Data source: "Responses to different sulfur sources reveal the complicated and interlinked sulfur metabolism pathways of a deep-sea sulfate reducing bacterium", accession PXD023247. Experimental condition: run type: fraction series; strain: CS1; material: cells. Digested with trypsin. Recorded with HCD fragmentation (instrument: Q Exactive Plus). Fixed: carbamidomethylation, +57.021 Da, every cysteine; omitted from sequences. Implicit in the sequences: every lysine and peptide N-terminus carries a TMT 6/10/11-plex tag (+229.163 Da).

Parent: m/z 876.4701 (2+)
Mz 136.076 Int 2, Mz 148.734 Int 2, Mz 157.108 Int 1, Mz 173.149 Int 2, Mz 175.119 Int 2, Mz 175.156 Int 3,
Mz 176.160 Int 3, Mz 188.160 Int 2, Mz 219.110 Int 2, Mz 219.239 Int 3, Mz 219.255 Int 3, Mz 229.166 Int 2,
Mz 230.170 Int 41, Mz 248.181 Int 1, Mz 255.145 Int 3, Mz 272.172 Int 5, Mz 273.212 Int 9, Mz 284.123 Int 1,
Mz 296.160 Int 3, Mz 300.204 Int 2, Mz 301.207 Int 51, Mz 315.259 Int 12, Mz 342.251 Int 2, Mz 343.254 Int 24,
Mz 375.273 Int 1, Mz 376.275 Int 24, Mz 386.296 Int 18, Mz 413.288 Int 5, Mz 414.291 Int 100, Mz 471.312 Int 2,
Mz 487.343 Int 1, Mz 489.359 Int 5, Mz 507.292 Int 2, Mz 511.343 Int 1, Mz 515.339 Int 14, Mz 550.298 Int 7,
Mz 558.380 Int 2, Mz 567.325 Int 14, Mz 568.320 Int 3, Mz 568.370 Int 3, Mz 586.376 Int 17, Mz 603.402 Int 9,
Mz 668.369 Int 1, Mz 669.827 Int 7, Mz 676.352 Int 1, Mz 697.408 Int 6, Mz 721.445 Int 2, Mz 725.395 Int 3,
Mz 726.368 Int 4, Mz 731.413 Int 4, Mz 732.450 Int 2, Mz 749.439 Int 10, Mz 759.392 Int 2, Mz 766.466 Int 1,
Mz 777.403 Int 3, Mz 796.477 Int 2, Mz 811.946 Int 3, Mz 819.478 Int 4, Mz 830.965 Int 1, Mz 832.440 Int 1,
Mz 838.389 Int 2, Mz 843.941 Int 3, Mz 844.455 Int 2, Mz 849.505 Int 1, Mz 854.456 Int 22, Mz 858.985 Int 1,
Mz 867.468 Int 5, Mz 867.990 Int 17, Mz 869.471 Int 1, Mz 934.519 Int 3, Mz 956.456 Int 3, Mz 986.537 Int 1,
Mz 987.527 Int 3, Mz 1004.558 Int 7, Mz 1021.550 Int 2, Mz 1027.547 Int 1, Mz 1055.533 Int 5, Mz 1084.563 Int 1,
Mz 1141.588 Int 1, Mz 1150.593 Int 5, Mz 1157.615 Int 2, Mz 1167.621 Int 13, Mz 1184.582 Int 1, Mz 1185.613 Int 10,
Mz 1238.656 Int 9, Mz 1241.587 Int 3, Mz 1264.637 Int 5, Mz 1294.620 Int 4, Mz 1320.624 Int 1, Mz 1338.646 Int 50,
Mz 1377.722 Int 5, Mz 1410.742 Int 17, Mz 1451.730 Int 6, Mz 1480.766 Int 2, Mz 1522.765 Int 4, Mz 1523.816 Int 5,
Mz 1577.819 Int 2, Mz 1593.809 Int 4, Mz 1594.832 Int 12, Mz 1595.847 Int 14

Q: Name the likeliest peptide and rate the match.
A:
1. ALPGEVCAGTPPTPR (firm, 99%)

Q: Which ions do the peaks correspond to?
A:
- 175.119: y1
- 272.172: y2
- 567.325: y5
- 668.369: y6
- 725.395: y7
- 956.456: y9
- 1055.533: y10
- 1184.582: y11
- 1241.587: y12
- 1338.646: y13
- 669.827: y13²⁺
- 1451.730: y14
- 726.368: y14²⁺
- 301.207: b1
- 414.291: b2
- 511.343: b3
- 568.370: b4
- 697.408: b5
- 796.477: b6
- 1027.547: b8
- 1084.563: b9
- 1185.613: b10
- 1480.766: b13
- 1577.819: b14
- 157.108: y1-H2O
- 255.145: y2-NH3
- 550.298: y5-NH3
- 1320.624: y13-H2O
- 273.212: a1
- 386.296: a2
- 1157.615: a10
- 867.468: prec-H2O²⁺
- 284.123: int(PGE)
- 296.160: int(TPP)
- 230.170: intact tag

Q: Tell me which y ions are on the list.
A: y1, y2, y5, y6, y7, y9, y10, y11, y12, y13 and y14.

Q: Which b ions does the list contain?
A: b1, b2, b3, b4, b5, b6, b8, b9, b10, b13 and b14.

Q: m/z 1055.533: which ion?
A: The m/z 1055.533 peak is y10, meaning the last 10 residues (VCAGTPPTPR), charge 1+.

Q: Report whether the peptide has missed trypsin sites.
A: No.